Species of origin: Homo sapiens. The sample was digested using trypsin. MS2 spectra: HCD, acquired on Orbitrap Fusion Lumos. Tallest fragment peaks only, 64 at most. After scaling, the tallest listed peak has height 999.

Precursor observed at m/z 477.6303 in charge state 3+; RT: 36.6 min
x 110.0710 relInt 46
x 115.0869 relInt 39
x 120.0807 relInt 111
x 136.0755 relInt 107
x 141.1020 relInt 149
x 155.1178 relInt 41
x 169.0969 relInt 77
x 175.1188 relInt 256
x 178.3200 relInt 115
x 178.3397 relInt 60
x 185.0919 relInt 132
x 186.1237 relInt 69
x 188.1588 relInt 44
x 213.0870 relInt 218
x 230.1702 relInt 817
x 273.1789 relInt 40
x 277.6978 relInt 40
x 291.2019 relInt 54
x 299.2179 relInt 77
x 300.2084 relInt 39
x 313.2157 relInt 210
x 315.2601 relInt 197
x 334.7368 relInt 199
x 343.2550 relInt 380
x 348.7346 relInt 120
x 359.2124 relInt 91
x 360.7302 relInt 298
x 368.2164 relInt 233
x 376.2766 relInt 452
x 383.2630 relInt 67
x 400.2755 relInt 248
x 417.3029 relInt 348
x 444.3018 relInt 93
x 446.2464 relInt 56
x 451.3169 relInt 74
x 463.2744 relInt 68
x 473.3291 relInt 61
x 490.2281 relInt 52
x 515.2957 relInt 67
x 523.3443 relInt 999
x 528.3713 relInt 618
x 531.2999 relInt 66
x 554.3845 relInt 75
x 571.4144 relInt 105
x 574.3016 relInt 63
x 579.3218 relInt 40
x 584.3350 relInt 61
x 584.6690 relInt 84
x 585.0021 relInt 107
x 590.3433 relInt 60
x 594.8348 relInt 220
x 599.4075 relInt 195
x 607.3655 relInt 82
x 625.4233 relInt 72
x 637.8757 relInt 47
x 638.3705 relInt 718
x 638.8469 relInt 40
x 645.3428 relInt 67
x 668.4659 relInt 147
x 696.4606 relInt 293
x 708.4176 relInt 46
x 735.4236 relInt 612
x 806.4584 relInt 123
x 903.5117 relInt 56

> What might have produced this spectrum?
IGK(+229.16)PAPDFK(+229.16)
Probability correct: 99%

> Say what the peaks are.
immonium F at 120.0807, PA-28 internal at 141.1020, PA internal at 169.0969, PD-28 internal at 185.0919, PD internal at 213.0870, intact tag at 230.1702, b4^2 at 313.2157, b5^2 at 348.7346, y4-18^2 at 359.2124, y4^2 at 368.2164, y1 at 376.2766, y2 at 523.3443, b3 at 528.3713, b4 at 625.4233, y3 at 638.3705, a5 at 668.4659, b5 at 696.4606, y4 at 735.4236, y5 at 806.4584, y6 at 903.5117

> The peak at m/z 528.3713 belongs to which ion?
m/z: 528.3713 | Ion: b3 | Description: the first 3 residues (IGK), charge 1+

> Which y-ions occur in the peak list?
y1, y2, y3, y4, y5 and y6.

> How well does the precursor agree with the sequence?
From the calculated m/z, 477.6306, an error of -0.6 ppm follows.

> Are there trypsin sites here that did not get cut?
Zero.